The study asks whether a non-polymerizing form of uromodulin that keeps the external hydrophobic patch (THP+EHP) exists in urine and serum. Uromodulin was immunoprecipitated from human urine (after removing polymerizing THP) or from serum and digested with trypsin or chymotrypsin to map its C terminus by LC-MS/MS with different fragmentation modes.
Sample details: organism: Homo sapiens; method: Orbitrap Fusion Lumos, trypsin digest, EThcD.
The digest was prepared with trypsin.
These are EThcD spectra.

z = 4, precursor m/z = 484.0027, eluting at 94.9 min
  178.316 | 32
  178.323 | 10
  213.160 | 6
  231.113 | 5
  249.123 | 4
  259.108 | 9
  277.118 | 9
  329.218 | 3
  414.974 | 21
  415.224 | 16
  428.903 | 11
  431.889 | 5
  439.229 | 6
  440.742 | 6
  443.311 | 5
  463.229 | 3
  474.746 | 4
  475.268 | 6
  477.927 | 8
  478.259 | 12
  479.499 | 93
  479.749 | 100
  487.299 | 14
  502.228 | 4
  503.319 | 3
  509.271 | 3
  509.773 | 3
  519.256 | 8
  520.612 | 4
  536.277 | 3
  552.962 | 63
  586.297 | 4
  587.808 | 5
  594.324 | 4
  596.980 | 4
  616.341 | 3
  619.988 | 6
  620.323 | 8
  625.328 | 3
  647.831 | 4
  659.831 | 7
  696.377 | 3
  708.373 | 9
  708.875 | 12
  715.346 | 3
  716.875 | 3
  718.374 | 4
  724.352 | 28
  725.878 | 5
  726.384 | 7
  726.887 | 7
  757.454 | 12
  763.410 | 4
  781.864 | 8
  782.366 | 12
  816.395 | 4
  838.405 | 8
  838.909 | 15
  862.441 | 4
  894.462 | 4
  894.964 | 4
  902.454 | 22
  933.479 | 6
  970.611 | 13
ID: EFPQFPAVHTFEDLKK [confident, 99%]
Modifications: none
Theoretical neutral mass: 1931.9781 Da
Precursor error: +1.8 ppm
Intensity explained: 75%
Bonds covered: 14 of 15
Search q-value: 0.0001
Residues whose order the peaks leave open: A7-V8
Assignments:
* 249.12 = a2
* 259.11 = b2-H2O
* 277.12 = b2
* 414.97 = y14 4+
* 415.22 = y14 4+ 13C
* 428.90 = y11 3+
* 440.74 = y7 2+
* 477.93 = y12 3+
* 478.26 = y12 3+ 13C
* 479.50 = precursor-H2O 4+
* 479.75 = precursor-NH3 4+
* 487.30 = z4
* 502.23 = b4
* 503.32 = y4
* 509.27 = y8 2+
* 509.77 = y8 2+ 13C
* 519.26 = c4
* 520.61 = y13 3+
* 552.96 = y14 3+
* 586.30 = c10 2+
* 594.32 = y10 2+
* 616.34 = z5
* 659.83 = c11 2+
* 708.37 = z12 2+
* 708.88 = z12 2+ 13C
* 724.35 = c12 2+
* 763.41 = z6
* 781.86 = c13 2+
* 782.37 = c13 2+ 13C
* 838.41 = c14 2+
* 838.91 = c14 2+ 13C
* 894.46 = z15 2+
* 894.96 = z15 2+ 13C
* 902.45 = c15 2+
* 933.48 = c8